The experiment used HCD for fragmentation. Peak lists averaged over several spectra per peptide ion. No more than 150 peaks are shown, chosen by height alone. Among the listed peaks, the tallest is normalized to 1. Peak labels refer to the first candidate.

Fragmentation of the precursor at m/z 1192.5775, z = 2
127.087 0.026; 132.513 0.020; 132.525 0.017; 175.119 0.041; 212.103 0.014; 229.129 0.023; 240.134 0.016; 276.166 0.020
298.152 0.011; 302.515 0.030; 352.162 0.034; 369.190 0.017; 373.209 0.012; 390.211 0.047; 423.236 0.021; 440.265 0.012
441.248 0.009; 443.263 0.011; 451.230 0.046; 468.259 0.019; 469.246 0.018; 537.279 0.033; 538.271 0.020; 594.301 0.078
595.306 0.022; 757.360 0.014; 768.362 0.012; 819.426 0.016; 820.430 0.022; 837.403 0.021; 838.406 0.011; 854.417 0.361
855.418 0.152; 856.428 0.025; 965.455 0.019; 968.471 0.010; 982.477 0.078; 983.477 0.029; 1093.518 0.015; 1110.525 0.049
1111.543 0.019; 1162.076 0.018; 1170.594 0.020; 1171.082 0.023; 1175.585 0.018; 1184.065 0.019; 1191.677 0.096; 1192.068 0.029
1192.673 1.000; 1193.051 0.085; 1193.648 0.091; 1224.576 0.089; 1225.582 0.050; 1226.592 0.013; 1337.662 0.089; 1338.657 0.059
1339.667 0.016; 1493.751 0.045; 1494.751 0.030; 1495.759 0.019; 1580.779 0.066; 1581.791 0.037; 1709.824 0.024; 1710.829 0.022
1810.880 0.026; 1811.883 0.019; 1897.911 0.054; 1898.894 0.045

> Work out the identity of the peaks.
175.119 is y1 | 212.103 is b2-H2O | 276.166 is y2 | 390.211 is y3 | 469.246 is b5-H2O | 537.279 is y4 | 594.301 is y5 | 595.306 is y5+i | 757.360 is y6 | 854.417 is y7 | 855.418 is y7+i | 856.428 is y7+2i | 965.455 is y8-NH3 | 982.477 is y8 | 983.477 is y8+i | 1093.518 is y9-NH3 | 1110.525 is y9 | 1111.543 is y9+i | 1184.065 is precursor-NH3²⁺ | 1224.576 is y10 | 1225.582 is y10+i | 1226.592 is y10+2i | 1337.662 is y11 | 1338.657 is y11+i | 1339.667 is y11+2i | 1493.751 is y13 | 1494.751 is y13+i | 1495.759 is y13+2i | 1580.779 is y14 | 1581.791 is y14+i | 1709.824 is y15 | 1710.829 is y15+i | 1810.880 is y16 | 1811.883 is y16+i | 1897.911 is y17 | 1898.894 is y17+i

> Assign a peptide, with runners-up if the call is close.
GK[Carboxy]GTVSTESGVLNQQPYGFNTR
Confidence: firm, 99%

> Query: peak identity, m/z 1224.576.
At m/z 1224.576 the ion is y10, which denotes the last 10 residues (NQQPYGFNTR), charge 1+.

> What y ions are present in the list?
y1, y2, y3, y4, y5, y6, y7, y8, y9, y10, y11, y13, y14, y15, y16 and y17.